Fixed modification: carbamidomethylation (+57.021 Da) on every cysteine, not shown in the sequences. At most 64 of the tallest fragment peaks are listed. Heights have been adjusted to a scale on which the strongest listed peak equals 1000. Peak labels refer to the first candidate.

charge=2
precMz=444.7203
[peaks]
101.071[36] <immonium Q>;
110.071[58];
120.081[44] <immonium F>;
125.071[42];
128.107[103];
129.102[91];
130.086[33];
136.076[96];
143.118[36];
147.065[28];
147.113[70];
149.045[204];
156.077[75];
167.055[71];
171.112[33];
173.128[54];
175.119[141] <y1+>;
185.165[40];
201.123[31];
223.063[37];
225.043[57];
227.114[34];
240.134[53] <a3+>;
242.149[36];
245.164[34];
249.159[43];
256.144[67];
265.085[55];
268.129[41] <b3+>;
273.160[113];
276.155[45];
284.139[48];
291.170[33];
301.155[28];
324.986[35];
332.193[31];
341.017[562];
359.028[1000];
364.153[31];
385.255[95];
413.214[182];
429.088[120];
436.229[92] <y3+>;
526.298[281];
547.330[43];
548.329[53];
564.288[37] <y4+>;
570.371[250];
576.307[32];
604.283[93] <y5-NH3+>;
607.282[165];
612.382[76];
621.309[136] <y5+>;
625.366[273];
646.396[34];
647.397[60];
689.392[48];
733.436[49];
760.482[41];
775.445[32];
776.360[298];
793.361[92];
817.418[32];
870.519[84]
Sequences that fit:
1) [Gln->pyro-Glu]-QGVGQNFR, 90%
PTMs: cyclisation to pyroglutamate on the N-terminus
Formula: C38H57N13O12
Calculated mass: 887.4250 Da
Share of listed intensity explained: 11%
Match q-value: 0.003
Measured neutral mass: 887.426 Da
Residues whose order the peaks leave open: Q1-V3, N6-F7

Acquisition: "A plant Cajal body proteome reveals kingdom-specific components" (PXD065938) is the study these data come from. The sample analysed here came from Nicotiana benthamiana. Sample details: material: leaf nuclear fractions and isolated Cajal bodies; extract: fluorescence-activated sorted nuclei and particles, crosslink reversed; method: label-free, Orbitrap Exploris 480, top20 HCD; pooled peak list. Digestion of the proteins employed trypsin. Fragment m/z values are singly charged equivalents where a charge could be assigned, and as recorded otherwise.